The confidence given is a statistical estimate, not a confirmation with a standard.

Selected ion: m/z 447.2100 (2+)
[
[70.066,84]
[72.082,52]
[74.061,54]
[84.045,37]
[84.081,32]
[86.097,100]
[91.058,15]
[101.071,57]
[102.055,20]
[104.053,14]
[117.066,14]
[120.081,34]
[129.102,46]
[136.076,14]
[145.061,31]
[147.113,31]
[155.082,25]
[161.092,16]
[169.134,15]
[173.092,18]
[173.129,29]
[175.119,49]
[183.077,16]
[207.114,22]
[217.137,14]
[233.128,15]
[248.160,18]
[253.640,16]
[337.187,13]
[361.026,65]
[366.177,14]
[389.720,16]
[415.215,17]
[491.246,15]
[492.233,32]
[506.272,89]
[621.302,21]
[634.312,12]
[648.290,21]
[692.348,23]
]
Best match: SGQDPYAR, 98%
Modifications: none | Monoisotopic mass: 892.4039 Da | Precursor error: +1.7 ppm | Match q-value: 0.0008 | Source protein: Polypeptide N-acetylgalactosaminyltransferase 2 (Galnt2, Q6PB93) | Residues: 93-100 | Species: Mus musculus | Measured neutral mass: 892.405 Da | Residues whose order the peaks leave open: S1-G2, P5-A7
Matched peaks: 70.066 = Imm-P, 84.045 = Imm-Q-NH3, 101.071 = Imm-Q, 117.066 = a2, 136.076 = Imm-Y, 145.061 = b2, 175.119 = y1, 253.640 = y4²⁺, 366.177 = y6-H2O²⁺, 506.272 = y4, 621.302 = y5

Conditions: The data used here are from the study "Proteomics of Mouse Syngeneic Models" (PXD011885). Organism(s): Mus musculus. The sample: strain: LLCsr; tumor type: lung cancer; extract: membrane-enriched fraction. The proteins had been digested by trypsin. Measured on Q Exactive (HCD).